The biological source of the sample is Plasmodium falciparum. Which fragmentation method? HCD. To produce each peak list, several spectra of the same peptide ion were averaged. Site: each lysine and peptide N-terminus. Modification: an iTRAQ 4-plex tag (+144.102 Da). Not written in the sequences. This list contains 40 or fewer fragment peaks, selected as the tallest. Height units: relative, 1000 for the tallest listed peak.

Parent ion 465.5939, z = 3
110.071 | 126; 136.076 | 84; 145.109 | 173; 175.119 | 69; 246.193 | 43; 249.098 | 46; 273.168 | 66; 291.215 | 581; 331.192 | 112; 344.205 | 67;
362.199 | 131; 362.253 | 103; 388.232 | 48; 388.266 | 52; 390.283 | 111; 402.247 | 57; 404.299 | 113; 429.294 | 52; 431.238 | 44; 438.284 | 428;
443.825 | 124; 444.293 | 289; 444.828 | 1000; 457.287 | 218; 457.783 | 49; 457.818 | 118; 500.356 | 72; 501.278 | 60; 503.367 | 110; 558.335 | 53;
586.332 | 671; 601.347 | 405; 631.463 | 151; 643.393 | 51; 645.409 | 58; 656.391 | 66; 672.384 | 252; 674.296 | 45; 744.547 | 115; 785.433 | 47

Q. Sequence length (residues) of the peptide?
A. Peptide length = 9 residues.

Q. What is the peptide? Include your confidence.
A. QALEHAYFK
Chance of being right: 0.99

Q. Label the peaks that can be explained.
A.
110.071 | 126 imm. H; 136.076 | 84 imm. Y; 145.109 | 173 tag ion; 175.119 | 69 unknown; 246.193 | 43 unknown; 249.098 | 46 unknown; 273.168 | 66 b1+; 291.215 | 581 y1+; 331.192 | 112 unknown; 344.205 | 67 b2+;
362.199 | 131 b5++; 362.253 | 103 unknown; 388.232 | 48 unknown; 388.266 | 52 unknown; 390.283 | 111 unknown; 402.247 | 57 unknown; 404.299 | 113 unknown; 429.294 | 52 a3+; 431.238 | 44 unknown; 438.284 | 428 y2+;
443.825 | 124 unknown; 444.293 | 289 unknown; 444.828 | 1000 unknown; 457.287 | 218 b3+; 457.783 | 49 unknown; 457.818 | 118 unknown; 500.356 | 72 unknown; 501.278 | 60 unknown; 503.367 | 110 unknown; 558.335 | 53 a4+;
586.332 | 671 b4+; 601.347 | 405 y3+; 631.463 | 151 unknown; 643.393 | 51 unknown; 645.409 | 58 unknown; 656.391 | 66 unknown; 672.384 | 252 y4+; 674.296 | 45 unknown; 744.547 | 115 unknown; 785.433 | 47 unknown

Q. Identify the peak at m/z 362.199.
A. The peak at m/z 362.199 belongs to b5++, i.e. the first 5 residues (QALEH), charge 2+.

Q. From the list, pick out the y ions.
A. y1, y2, y3 and y4.

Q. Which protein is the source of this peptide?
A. Cyclin-dependent kinase 2 homolog (CRK2, P61075), residues 277 to 285.

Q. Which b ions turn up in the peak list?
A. b1, b2, b3, b4 and b5.